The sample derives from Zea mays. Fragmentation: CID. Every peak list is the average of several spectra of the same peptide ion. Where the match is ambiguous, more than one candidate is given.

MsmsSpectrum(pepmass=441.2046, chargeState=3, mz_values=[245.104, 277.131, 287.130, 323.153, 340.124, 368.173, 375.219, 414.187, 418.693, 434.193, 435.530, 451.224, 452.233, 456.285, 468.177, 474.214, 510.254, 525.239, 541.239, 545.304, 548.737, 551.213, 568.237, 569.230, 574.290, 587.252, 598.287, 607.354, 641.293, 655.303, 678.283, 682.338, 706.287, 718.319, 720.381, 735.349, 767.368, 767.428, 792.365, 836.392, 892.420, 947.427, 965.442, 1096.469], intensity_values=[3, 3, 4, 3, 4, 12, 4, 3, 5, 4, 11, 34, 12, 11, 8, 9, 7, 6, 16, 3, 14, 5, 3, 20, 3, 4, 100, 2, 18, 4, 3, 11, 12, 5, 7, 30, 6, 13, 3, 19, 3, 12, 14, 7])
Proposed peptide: QPMETHFFER 99%
Explained intensity: 71%
Order not shown by the fragments: Q1-P2, F8-R10
Explained peaks: y2-NH3 (287.13), b3-NH3 (340.12), y5++ (368.17), y6++ (418.69), y3-NH3 (434.19), precursor-NH3+++ (435.53), y3 (451.22), y3 isotope (452.23), b4-H2O (468.18), y7-H2O++ (474.21), y8++ (548.74), b5-H2O (569.23), b5 (587.25), y4 (598.29), b6-H2O (706.29), y5-NH3 (718.32), y5 (735.35), y6 (836.39), y7-H2O (947.43), y7 (965.44), y8 (1096.47)